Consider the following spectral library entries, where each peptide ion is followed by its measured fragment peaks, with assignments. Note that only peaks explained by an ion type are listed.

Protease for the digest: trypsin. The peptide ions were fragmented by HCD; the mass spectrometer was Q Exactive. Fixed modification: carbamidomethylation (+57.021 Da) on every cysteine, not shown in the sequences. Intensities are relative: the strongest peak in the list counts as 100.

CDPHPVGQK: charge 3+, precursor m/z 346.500
#1 147.113 100 [y1]
#2 129.103 82 [y1-H2O]
#3 130.087 47 [y1-NH3]
#4 528.315 37 [y5]
#5 110.072 35 [immonium H]
#6 133.043 16 [a1]
#7 332.194 14 [y3]
#8 264.660 11 [y5++]
#9 333.192 11 [y6++]
Estimated confidence: high, 98%

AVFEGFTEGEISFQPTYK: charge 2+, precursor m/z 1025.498
#1 508.278 100 [y4]
#2 120.081 54 [immonium F]
#3 1169.588 47 [y10]
#4 870.439 41 [y7]
#5 1399.686 33 [y12]
#6 277.118 26 [internal FE]
#7 171.113 25 [b2]
#8 334.139 24 [internal FEG]
#9 1298.637 20 [y11]
#10 983.528 19 [y8]
#11 318.183 18 [b3]
#12 1603.770 17 [y14]
#13 619.316 15 [y5-NH3]
#14 143.118 12 [a2]
#15 783.398 12 [y6]
#16 147.113 10 [y1]
#17 310.176 10 [y2]
#18 504.243 10 [b5]
#19 636.334 10 [y5]
#20 490.265 9 [y4-H2O]
#21 1547.731 9 [y13 13C]
#22 1112.543 9 [y9]
#23 734.365 9 [b7-H2O]
#24 1546.723 8 [y13]
Estimated confidence: high, 99%

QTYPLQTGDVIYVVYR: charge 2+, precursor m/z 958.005
#1 1522.831 100 [y13]
#2 1184.633 64 [y10]
#3 136.076 44 [immonium Y]
#4 1083.584 41 [y9]
#5 948.998 39 [parent-H2O++]
#6 230.114 33 [b2]
#7 1312.691 32 [y11]
#8 212.103 30 [b2-H2O]
#9 761.918 30 [y13++]
#10 375.167 28 [b3-H2O]
#11 843.450 23 [y14++]
#12 339.204 22 [internal PLQ]
#13 699.384 19 [y5]
#14 911.536 17 [y7]
#15 183.149 17 [internal PL-CO]
#16 393.178 17 [b3]
#17 812.470 15 [y6]
#18 175.119 15 [y1]
#19 437.252 14 [y3]
#20 1425.773 14 [y12]
#21 1295.668 12 [y11-NH3]
#22 211.144 11 [internal PL]
#23 338.183 11 [y2]
Estimated confidence: high, 99%

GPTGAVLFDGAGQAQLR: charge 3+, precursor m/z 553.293
#1 672.379 100 [y6]
#2 120.081 93 [immonium F]
#3 487.300 85 [y4]
#4 175.119 38 [y1]
#5 915.464 34 [b10]
#6 800.440 33 [y8]
#7 615.360 30 [y5]
#8 416.263 27 [y3]
#9 596.345 23 [b7]
#10 655.353 22 [y6-NH3]
#11 288.204 22 [y2]
#12 483.255 22 [b6]
#13 263.103 22 [internal FD]
#14 186.087 20 [internal GQ]
#15 213.160 20 [internal VL]
#16 185.165 20 [internal VL-CO]
#17 129.066 19 [internal GA]
#18 743.414 16 [b8]
#19 101.071 16 [immonium Q]
#20 235.108 15 [internal FD-CO]
Estimated confidence: high, 99%

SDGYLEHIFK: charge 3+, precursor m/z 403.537
#1 136.076 100 [immonium Y]
#2 193.098 55 [internal GY-CO]
#3 147.113 47 [y1]
#4 110.072 43 [immonium H]
#5 129.103 40 [y1-H2O]
#6 120.081 38 [immonium F]
#7 786.450 36 [y6]
#8 175.072 34 [a2]
#9 380.193 33 [internal LEH]
#10 130.087 29 [y1-NH3]
#11 673.366 21 [y5]
#12 203.066 21 [b2]
#13 294.181 20 [y2]
#14 544.329 18 [y4]
#15 251.151 18 [internal HI]
#16 223.155 12 [internal HI-CO]
#17 221.093 12 [internal GY]
#18 267.110 12 [internal EH]
#19 407.265 11 [y3]
#20 393.733 11 [y6++]
Estimated confidence: high, 99%

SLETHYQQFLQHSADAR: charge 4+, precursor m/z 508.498
#1 173.129 100 [a2]
#2 120.081 56 [immonium F]
#3 246.157 50 [y2]
#4 110.072 40 [immonium H]
#5 175.121 24 [y1]
#6 201.123 17 [b2]
#7 519.254 16 [y5]
#8 136.076 16 [immonium Y]
#9 101.071 15 [immonium Q]
#10 586.795 15 [y10++]
#11 784.367 13 [y7]
#12 534.259 10 [y13+++]
#13 642.312 9 [y11-NH3++]
#14 732.355 8 [y12++]
Estimated confidence: high, 99%